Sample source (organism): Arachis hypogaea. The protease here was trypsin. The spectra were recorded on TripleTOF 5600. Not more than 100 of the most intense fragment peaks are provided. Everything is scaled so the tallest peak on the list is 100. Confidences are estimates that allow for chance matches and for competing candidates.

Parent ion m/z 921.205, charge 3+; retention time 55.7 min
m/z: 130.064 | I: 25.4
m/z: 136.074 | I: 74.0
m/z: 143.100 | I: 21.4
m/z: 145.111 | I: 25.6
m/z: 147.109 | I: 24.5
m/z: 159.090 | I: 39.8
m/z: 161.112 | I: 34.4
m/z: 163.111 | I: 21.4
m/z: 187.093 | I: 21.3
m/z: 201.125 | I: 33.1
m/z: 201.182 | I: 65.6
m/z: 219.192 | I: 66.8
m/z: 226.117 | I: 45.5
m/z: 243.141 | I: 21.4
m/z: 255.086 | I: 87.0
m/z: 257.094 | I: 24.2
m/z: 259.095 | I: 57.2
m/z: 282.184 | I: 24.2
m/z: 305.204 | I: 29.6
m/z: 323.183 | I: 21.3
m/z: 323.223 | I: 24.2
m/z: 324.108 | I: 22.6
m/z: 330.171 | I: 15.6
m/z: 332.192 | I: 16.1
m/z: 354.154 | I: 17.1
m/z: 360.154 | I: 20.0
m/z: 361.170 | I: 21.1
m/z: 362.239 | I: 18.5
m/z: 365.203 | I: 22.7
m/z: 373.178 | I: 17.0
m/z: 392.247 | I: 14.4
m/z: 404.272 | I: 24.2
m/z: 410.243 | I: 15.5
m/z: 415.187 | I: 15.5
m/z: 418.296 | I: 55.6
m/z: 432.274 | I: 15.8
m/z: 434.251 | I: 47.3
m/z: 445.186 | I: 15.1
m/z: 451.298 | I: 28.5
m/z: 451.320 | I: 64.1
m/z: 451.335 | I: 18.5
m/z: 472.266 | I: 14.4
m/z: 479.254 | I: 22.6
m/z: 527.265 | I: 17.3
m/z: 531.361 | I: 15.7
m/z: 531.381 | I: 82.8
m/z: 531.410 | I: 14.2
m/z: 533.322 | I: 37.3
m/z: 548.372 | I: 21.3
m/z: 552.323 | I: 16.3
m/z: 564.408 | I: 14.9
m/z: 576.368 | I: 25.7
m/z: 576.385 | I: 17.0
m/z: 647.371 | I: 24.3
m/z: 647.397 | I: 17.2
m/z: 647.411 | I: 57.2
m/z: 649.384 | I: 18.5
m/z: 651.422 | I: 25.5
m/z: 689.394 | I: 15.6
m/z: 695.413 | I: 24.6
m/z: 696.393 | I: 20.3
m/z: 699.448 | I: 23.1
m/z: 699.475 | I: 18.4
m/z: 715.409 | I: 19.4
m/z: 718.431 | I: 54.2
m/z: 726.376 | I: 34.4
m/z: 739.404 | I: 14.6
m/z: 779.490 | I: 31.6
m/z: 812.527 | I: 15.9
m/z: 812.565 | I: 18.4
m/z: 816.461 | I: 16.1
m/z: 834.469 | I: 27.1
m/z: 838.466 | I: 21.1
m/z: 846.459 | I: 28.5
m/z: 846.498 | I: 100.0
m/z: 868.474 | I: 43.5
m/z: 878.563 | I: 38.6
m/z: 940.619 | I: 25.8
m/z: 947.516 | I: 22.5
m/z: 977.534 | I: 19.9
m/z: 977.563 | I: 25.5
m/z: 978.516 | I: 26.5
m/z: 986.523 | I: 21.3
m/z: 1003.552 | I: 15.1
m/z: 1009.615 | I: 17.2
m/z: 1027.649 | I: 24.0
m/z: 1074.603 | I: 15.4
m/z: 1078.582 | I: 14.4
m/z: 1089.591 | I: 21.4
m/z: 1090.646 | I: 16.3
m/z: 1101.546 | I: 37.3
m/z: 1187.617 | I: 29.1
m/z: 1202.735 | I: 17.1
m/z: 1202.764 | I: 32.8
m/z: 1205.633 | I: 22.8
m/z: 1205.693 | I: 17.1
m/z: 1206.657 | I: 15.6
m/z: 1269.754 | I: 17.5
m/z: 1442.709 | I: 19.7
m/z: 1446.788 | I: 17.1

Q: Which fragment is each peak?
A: 451.320 (y1+ +K[iTRAQ8plex]), 564.408 (y2+ +L), 651.422 (y3+ +S), 779.490 (y4+ +Q), 878.563 (y5+ +V), 1202.735 (y8+ +PQV), 362.239 (b1+ +[iTRAQ8plex]-G), 576.368 (b3+ +TL), 647.397 (b4+ +A), 718.431 (b5+ +A), 846.498 (b6+ +Q), 977.534 (b7+ +M), 1205.633 (b9+ +ID), 1446.788 (b11+ +LQ), 1187.617 (b9-H2O+), 548.372 (a3+)

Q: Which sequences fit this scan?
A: [iTRAQ8plex]-GTLAAQMIDLQLPQVVQSLK[iTRAQ8plex], 99%

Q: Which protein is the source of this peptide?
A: V-type proton ATPase subunit H (Ahy_B05g079468, A0A444Z9X8), residues 315 to 334 (not unique: other genes encoding it, 1).

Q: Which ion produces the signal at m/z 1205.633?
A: The peak at m/z 1205.633 belongs to b9+, i.e. the first 9 residues (GTLAAQMID), charge 1+.

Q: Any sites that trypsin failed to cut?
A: None.

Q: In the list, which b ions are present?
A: b1, b3, b4, b5, b6, b7, b9 and b11.